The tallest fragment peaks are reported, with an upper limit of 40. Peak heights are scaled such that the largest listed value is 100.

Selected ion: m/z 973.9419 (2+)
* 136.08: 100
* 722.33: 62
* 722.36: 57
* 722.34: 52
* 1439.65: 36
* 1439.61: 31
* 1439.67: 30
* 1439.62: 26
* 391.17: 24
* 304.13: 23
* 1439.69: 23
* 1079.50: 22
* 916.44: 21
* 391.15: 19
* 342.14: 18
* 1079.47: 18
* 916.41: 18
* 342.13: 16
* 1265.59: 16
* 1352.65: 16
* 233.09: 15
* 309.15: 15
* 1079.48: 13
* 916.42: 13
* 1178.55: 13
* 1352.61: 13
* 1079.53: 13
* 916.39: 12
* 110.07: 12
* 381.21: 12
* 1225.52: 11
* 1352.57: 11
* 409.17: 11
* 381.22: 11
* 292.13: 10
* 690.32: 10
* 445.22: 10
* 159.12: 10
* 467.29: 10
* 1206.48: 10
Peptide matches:
1. GTYSVSSSVYGHPEDFSK [99%]
Modifications: none | Formula: C86H123N21O31 | Mass error: -0.1 ppm | Share of listed intensity explained: 39% | Bonds covered: 9 of 17 | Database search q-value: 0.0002 | From protein: Peptidase S8 and S53, subtilisin, kexin, sedolisin (SGL43_05262, A0ABM9H3L1) | Location: 674-691 | Neutral mass: 1945.869 Da | Residues the ladder does not order: G1-S4, G11-H12, P13-D15, F16-K18
Fragment matches:
* 136.08: 100 = immonium Y
* 722.33: 62 = n/a
* 722.36: 57 = n/a
* 722.34: 52 = y6
* 1439.65: 36 = y13
* 1439.61: 31 = n/a
* 1439.67: 30 = n/a
* 1439.62: 26 = n/a
* 391.17: 24 = b4-H2O
* 304.13: 23 = b3-H2O
* 1439.69: 23 = n/a
* 1079.50: 22 = n/a
* 916.44: 21 = n/a
* 391.15: 19 = n/a
* 342.14: 18 = n/a
* 1079.47: 18 = n/a
* 916.41: 18 = n/a
* 342.13: 16 = n/a
* 1265.59: 16 = y11
* 1352.65: 16 = n/a
* 233.09: 15 = n/a
* 309.15: 15 = n/a
* 1079.48: 13 = y9
* 916.42: 13 = y8
* 1178.55: 13 = y10
* 1352.61: 13 = y12
* 1079.53: 13 = n/a
* 916.39: 12 = n/a
* 110.07: 12 = immonium H
* 381.21: 12 = y3
* 1225.52: 11 = n/a
* 1352.57: 11 = n/a
* 409.17: 11 = b4
* 381.22: 11 = n/a
* 292.13: 10 = n/a
* 690.32: 10 = n/a
* 445.22: 10 = n/a
* 159.12: 10 = n/a
* 467.29: 10 = n/a
* 1206.48: 10 = n/a

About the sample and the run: Organism(s): Streptomyces globisporus. Sample details: material: mycelium; setting: rhizosphere isolate of wild medicinal plants; medium: ISP-4 broth; time: 3 days growth; extract: intracellular proteins, tryptic digest. The digest was prepared with trypsin. The experiment used TripleTOF 5600 as its mass spectrometer.